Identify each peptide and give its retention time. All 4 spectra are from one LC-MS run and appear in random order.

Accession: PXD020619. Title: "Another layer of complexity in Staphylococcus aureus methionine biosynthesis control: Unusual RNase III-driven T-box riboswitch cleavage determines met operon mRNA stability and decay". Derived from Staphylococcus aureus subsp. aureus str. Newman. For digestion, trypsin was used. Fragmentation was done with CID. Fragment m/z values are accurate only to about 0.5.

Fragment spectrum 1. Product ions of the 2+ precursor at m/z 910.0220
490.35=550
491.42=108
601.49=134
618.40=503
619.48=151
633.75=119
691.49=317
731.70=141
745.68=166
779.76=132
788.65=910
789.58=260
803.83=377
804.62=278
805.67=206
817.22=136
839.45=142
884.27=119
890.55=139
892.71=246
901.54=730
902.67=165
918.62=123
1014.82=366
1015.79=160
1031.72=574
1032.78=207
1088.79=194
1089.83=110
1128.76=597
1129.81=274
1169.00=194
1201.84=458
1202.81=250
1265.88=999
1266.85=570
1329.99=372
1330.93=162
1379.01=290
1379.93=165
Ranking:
  AAAVQIHNLLGIQPFAR | confident, 99%
Fragment annotation:
490.35=550 y(4)+
491.42=108 y(4)+ isotope
601.49=134 y(5)-NH3+ or b(12)++
618.40=503 y(5)+
619.48=151 y(5)+ isotope
633.75=119 y(11)++
691.49=317 b(7)+
731.70=141 y(6)+
745.68=166 ?
779.76=132 ?
788.65=910 y(7)+
789.58=260 y(7)+ isotope
803.83=377 y(14)++
804.62=278 ?
805.67=206 ?
817.22=136 ?
839.45=142 y(15)++
884.27=119 ?
890.55=139 ?
892.71=246 ?
901.54=730 ?
902.67=165 ?
918.62=123 b(9)+
1014.82=366 y(9)+
1015.79=160 y(9)+ isotope
1031.72=574 b(10)+
1032.78=207 b(10)+ isotope
1088.79=194 b(11)+
1089.83=110 b(11)+ isotope
1128.76=597 y(10)+
1129.81=274 y(10)+ isotope
1169.00=194 ?
1201.84=458 b(12)+
1202.81=250 b(12)+ isotope
1265.88=999 y(11)+
1266.85=570 y(11)+ isotope
1329.99=372 b(13)+
1330.93=162 b(13)+ isotope
1379.01=290 y(12)+
1379.93=165 y(12)+ isotope
tR = 104.3 min

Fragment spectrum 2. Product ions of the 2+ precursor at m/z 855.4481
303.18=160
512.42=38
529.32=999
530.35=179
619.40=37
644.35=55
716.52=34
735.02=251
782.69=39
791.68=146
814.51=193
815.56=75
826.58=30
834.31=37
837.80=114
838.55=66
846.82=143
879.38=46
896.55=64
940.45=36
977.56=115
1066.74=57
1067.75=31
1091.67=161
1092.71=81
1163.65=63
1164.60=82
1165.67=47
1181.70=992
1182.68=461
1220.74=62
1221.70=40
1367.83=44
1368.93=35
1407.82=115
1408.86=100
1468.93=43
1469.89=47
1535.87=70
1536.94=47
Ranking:
  KLTFENYGLDPEKR | confident, 99%
Fragment annotation:
303.18=160 y(2)+
512.42=38 y(4)-NH3+
529.32=999 y(4)+
530.35=179 y(4)+ isotope
619.40=37 b(5)+
644.35=55 y(5)+
716.52=34 b(6)-NH3+
735.02=251 y(12)++
782.69=39 ?
791.68=146 y(13)++
814.51=193 y(7)+
815.56=75 y(7)+ isotope
826.58=30 ?
834.31=37 ?
837.80=114 ?
838.55=66 ?
846.82=143 precursor-H2O++
879.38=46 b(7)-NH3+
896.55=64 b(7)+
940.45=36 ?
977.56=115 y(8)+
1066.74=57 b(9)+
1067.75=31 b(9)+ isotope
1091.67=161 y(9)+
1092.71=81 y(9)+ isotope
1163.65=63 b(10)-H2O+
1164.60=82 b(10)-NH3+
1165.67=47 b(10)-NH3+ isotope
1181.70=992 b(10)+
1182.68=461 b(10)+ isotope
1220.74=62 y(10)+
1221.70=40 y(10)+ isotope
1367.83=44 y(11)+
1368.93=35 y(11)+ isotope
1407.82=115 b(12)+
1408.86=100 b(12)+ isotope
1468.93=43 y(12)+
1469.89=47 y(12)+ isotope
1535.87=70 b(13)+
1536.94=47 b(13)+ isotope
tR = 70.6 min

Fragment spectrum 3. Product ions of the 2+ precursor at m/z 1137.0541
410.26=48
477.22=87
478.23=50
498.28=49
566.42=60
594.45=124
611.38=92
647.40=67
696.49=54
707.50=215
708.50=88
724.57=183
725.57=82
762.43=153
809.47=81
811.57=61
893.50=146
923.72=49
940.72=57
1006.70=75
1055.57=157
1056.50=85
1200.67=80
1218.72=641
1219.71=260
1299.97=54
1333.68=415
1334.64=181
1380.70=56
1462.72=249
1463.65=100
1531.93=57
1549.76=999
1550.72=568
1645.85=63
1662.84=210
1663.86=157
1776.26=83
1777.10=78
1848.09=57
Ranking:
  GAANLALISEDPDLMDGIDSQK | confident, 99%
Fragment annotation:
410.26=48 b(5)-NH3+
477.22=87 y(4)+
478.23=50 ?
498.28=49 b(6)+
566.42=60 ?
594.45=124 b(7)-NH3+
611.38=92 b(7)+
647.40=67 y(6)+
696.49=54 a(8)+
707.50=215 b(8)-NH3+
708.50=88 b(8)-NH3+ isotope
724.57=183 b(8)+
725.57=82 b(8)+ isotope
762.43=153 y(7)+
809.47=81 ?
811.57=61 b(9)+
893.50=146 y(8)+
923.72=49 b(10)-NH3+
940.72=57 b(10)+
1006.70=75 y(9)+
1055.57=157 b(11)+
1056.50=85 b(11)+ isotope
1200.67=80 y(11)-H2O+
1218.72=641 y(11)+
1219.71=260 y(11)+ isotope
1299.97=54 ?
1333.68=415 y(12)+
1334.64=181 y(12)+ isotope
1380.70=56 b(14)+
1462.72=249 y(13)+
1463.65=100 y(13)+ isotope
1531.93=57 y(14)-H2O+
1549.76=999 y(14)+
1550.72=568 y(14)+ isotope
1645.85=63 y(15)-NH3+
1662.84=210 y(15)+
1663.86=157 y(15)+ isotope
1776.26=83 ?
1777.10=78 ?
1848.09=57 ?
tR = 123.0 min

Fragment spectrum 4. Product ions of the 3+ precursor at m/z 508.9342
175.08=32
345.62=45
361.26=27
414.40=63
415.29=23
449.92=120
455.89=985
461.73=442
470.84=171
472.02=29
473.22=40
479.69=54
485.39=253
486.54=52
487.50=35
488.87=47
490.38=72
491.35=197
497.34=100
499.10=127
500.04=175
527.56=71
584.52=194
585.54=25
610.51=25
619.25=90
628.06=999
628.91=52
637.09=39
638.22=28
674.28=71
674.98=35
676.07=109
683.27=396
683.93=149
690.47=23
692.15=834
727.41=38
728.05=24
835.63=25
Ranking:
  AAQSNLIHSNKADR | confident, 99%
Fragment annotation:
175.08=32 y(1)+
345.62=45 ?
361.26=27 y(3)+
414.40=63 y(7)++
415.29=23 ?
449.92=120 ?
455.89=985 ?
461.73=442 b(9)++ or y(12)+++
470.84=171 y(8)++
472.02=29 ?
473.22=40 ?
479.69=54 ?
485.39=253 y(13)+++
486.54=52 ?
487.50=35 ?
488.87=47 ?
490.38=72 ?
491.35=197 ?
497.34=100 ?
499.10=127 ?
500.04=175 ?
527.56=71 y(9)++
584.52=194 y(10)++
585.54=25 ?
610.51=25 ?
619.25=90 y(11)-H2O++ or y(11)-NH3++
628.06=999 y(11)++
628.91=52 ?
637.09=39 ?
638.22=28 ?
674.28=71 ?
674.98=35 ?
676.07=109 b(13)++
683.27=396 ?
683.93=149 ?
690.47=23 y(6)+
692.15=834 y(12)++
727.41=38 y(13)++
728.05=24 ?
835.63=25 b(8)+
tR = 20.4 min